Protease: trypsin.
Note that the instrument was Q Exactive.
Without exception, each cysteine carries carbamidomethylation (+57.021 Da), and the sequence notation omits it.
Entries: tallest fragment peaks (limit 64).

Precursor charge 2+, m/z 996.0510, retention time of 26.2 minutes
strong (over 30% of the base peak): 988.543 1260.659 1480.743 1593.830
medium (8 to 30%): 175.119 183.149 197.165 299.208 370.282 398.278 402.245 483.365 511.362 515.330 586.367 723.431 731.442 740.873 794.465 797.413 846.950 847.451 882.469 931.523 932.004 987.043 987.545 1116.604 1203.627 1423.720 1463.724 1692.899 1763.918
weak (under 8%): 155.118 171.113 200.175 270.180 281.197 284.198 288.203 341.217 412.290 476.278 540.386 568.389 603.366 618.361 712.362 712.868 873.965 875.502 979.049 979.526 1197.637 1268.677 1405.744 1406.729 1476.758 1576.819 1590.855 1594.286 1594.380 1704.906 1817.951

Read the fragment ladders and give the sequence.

The precursor m/z of 996.0510 at charge 2+ translates to a neutral mass of 1990.087 Da.

From a start of water plus a proton (19.018), the y ions read from the C-terminal end:
y1 175.119: +156.101 = R
y2 288.203: +113.084 = L/I
y3 402.245: +114.042 = N
y4 515.330: +113.085 = L/I
y5 586.367: +71.037 = A
y6 723.431: +137.064 = H
y7 794.465: +71.034 = A
y8 931.523: +137.058 = H
y9 988.543: +57.020 = G
y10 1116.604: +128.061 = Q
y11 1203.627: +87.023 = S
y12 1260.659: +57.032 = G
y13 1423.720: +163.061 = Y
y14 1480.743: +57.023 = G
y15 1593.830: +113.087 = L/I
y16 1692.899: +99.069 = V
y17 1763.918: +71.019 = A
Remainder from the last y ion to MH+: 227.18 = a gap that may be K + V (this step gives no order)

In the b series, reading runs from the N-terminus and begins at a proton (1.007):
b? 299.208: +298.201 = an unread stretch
b? 398.278: +99.070 = V
b? 511.362: +113.084 = L/I
b? 731.442: +220.080 = a gap that may be G + Y (this step gives no order)
b? 875.502: +144.060 = a gap that may be G + S (this step gives no order)
b? 1197.637: +322.135 = an unread stretch
b? 1268.677: +71.040 = A
b? 1405.744: +137.067 = H

These singly charged ions give only part of the sequence: <gap 227.18>AVLGYGSQGHAHALNLR. L is written for L/I.

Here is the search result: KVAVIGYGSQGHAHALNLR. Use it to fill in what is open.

KV accounts for the 227.18 gap (calc. 227.163).
Whole peptide: calculated 1990.086 Da, measured 1990.087.

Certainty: 99%
Peak identities:
171.113	internal VA
175.119	y1
200.175	a2
270.180	internal VAV
281.197	b3-H2O
284.198	internal AVI
288.203	y2
299.208	b3
341.217	internal LNL
370.282	a4
398.278	b4
402.245	y3
483.365	a5
511.362	b5
515.330	y4
586.367	y5
712.362	y13^2+
712.868	y13^2+ M+1
723.431	y6
731.442	b7
740.873	y14^2+
794.465	y7
797.413	y15^2+
846.950	y16^2+
847.451	y16^2+ M+1
875.502	b9
882.469	y17^2+
931.523	y8
932.004	y18^2+
987.043	precursor-H2O^2+
987.545	precursor-NH3^2+
988.543	y9
1116.604	y10
1197.637	b12
1203.627	y11
1260.659	y12
1268.677	b13
1405.744	b14
1423.720	y13
1463.724	y14-NH3
1476.758	b15
1480.743	y14
1593.830	y15
1692.899	y16
1763.918	y17